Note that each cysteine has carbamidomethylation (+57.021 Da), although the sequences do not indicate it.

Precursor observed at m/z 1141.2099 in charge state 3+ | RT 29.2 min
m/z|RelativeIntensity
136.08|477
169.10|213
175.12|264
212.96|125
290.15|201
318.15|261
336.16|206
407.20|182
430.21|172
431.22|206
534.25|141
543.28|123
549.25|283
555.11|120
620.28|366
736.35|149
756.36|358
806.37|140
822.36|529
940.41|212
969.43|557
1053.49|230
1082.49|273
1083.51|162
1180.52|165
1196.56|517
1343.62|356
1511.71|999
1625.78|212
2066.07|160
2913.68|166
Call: ATYATSDFTLLELNNAANPAFNLFW(diox)AGWDR - 20%; alternatively ATYATSDFTLLELNNAANPAFNLFWAGW(diox)DR - 20%
Localization is not certain.
Neutral mass: 3420.608 Da
Fragment ions, assuming the first:
136.08,immonium Y
169.10,internal PA
175.12,y1
290.15,y2
318.15,b3-H2O
336.16,b3
407.20,b4
430.21,internal NPAF
756.36,y12²⁺
822.36,y6
940.41,b9-H2O
969.43,y7
1053.49,b10-H2O
1196.56,y9
1343.62,y10
1511.71,y12
1625.78,y13

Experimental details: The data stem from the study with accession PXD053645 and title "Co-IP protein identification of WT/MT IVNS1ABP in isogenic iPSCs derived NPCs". The sample derives from Homo sapiens. A new disease with severe neurological deficits and progeria symptoms is caused by IVNS1ABP mutation. Isogenic iPSC lines from patient fibroblasts were differentiated into neural progenitor cells, and IVNS1ABP was immunoprecipitated to identify protein interactors of wild type and mutant IVNS1ABP. Experimental condition: material: iPSC-derived neural progenitor cells; extract: IVNS1ABP antibody co-immunoprecipitation. Digestion enzyme: trypsin. The mass spectrometer used was LTQ Orbitrap Elite, with HCD as the fragmentation method.